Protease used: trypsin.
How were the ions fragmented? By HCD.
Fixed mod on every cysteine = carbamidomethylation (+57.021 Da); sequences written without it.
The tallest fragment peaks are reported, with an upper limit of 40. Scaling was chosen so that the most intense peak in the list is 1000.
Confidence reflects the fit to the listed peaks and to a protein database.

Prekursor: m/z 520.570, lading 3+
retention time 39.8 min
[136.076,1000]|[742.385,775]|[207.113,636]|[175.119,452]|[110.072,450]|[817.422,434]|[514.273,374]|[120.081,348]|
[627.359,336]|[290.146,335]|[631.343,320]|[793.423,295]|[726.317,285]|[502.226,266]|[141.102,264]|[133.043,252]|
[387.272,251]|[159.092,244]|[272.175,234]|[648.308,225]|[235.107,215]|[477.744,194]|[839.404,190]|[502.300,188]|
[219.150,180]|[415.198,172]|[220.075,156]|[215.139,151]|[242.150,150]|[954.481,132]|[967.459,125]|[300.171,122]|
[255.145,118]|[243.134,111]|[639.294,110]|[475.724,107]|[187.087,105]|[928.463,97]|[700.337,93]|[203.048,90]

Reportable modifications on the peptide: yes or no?
No modification to report.

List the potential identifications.
1. CSQTEHWEDLVR - very high

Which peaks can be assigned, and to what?
110.072 is imm H; 133.043 is a1; 159.092 is imm W; 175.119 is y1; 220.075 is a2; 387.272 is y3; 477.744 is y7 2+; 502.300 is y4; 631.343 is y5; 648.308 is y10-NH3 2+; 700.337 is y11 2+; 817.422 is y6; 954.481 is y7